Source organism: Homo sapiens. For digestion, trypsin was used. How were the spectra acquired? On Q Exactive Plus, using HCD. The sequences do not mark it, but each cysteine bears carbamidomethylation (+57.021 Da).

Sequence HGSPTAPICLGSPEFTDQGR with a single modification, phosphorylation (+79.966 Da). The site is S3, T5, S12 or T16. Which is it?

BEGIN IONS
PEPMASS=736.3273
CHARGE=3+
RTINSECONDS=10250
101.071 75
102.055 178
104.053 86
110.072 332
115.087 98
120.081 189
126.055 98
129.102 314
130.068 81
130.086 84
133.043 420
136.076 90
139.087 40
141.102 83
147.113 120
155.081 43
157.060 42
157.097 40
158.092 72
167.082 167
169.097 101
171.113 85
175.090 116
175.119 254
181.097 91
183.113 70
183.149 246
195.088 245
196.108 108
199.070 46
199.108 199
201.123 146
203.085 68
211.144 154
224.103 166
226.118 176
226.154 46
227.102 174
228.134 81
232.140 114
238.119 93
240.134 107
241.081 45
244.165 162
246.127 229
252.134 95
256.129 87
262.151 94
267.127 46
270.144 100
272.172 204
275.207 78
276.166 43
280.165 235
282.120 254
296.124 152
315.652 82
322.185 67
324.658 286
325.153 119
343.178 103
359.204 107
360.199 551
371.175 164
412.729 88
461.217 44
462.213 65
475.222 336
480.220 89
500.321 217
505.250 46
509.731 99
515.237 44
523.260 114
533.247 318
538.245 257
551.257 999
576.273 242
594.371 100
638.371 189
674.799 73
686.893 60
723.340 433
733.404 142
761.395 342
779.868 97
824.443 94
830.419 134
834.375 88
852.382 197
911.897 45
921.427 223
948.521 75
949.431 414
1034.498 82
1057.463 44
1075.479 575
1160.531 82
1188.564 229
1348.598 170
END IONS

The ions y5 at 576.273, y6 at 723.340 and y8 at 949.431 fit S12 and not T16. Evidence: b7^2+ at 324.658, b6 at 551.257 and b8 at 761.395. Fits S12. Does not fit T5. When tested against b7^2+ at 324.658, b6 at 551.257 and b8 at 761.395, the placement at S12 holds and the placement at S3 does not. Position of the modification: S12. Written out: HGSPTAPICLGS(+79.97)PEFTDQGR.

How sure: 99%
Peak assignments: b6 at 551.257, y10-98 at 1075.479, y3 at 360.199, y6 at 723.340, imm(C(cam)) at 133.043, y8 at 949.431, b8 at 761.395, y4 at 475.222, imm(H) at 110.072, b6-18 at 533.247, b7^2+ at 324.658, y10-98^2+ at 538.245, y1 at 175.119, b3 at 282.120, internal PI-28 at 183.149, b2 at 195.088, y5 at 576.273, y11-98 at 1188.564, b9 at 921.427, internal PT at 199.108, y7 at 852.382, imm(F) at 120.081, imm(E) at 102.055, internal PE at 227.102, y12-98 at 1348.598, internal PIC at 371.175, internal PI at 211.144, y2 at 232.140, a6 at 523.260, y3-17 at 343.178, internal AP at 169.097, internal PTA at 270.144, y9-98^2+ at 509.731, y14-98^2+ at 779.868, internal PTA-18 at 252.134, y4^2+ at 238.119, internal PT-18 at 181.097, b5 at 480.220, y7-18 at 834.375, internal LG at 171.113, internal AP-28 at 141.102, b7-18^2+ at 315.652, b10 at 1034.498, imm(Q) at 101.071, y12-98^2+ at 674.799, y1-17 at 158.092, b5-18 at 462.213, b6-18^2+ at 267.127, b9^2+ at 461.217